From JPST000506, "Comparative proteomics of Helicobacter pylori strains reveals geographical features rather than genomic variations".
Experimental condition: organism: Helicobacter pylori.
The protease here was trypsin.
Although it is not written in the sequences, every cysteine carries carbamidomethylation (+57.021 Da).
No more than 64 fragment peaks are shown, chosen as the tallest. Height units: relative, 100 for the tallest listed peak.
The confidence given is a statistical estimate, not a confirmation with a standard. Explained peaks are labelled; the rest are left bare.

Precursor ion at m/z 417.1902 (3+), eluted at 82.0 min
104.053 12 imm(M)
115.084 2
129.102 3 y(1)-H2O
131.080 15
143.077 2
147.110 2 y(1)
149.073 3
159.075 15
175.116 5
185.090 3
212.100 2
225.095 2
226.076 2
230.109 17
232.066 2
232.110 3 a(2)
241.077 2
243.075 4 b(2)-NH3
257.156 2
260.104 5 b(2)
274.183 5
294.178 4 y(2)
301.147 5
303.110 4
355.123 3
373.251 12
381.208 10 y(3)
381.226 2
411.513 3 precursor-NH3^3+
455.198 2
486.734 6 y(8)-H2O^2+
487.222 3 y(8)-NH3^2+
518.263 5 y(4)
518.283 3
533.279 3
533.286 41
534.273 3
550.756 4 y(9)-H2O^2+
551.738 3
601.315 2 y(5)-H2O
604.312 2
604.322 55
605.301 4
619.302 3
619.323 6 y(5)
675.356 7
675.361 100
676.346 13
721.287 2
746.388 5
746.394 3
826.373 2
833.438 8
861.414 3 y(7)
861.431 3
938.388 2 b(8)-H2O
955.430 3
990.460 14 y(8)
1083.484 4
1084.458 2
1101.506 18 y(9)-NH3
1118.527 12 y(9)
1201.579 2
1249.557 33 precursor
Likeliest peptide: MQENQTHSFK (high)
Modified residues: none
Matched intensity: 29%
Cleavages seen: 8 of 9
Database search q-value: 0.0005
Observed mass: 1248.549 Da
Residues whose order the peaks leave open: N4-Q5
Probably co-isolated: SAAACVVR/2 at m/z 417.22, with 159.08 b(2) | 175.12 y(1) | 274.18 y(2) | 301.15 b(4) | 373.25 y(3) | 533.28 y(4) | 604.32 y(5) | 675.36 y(6) | 746.39 y(7)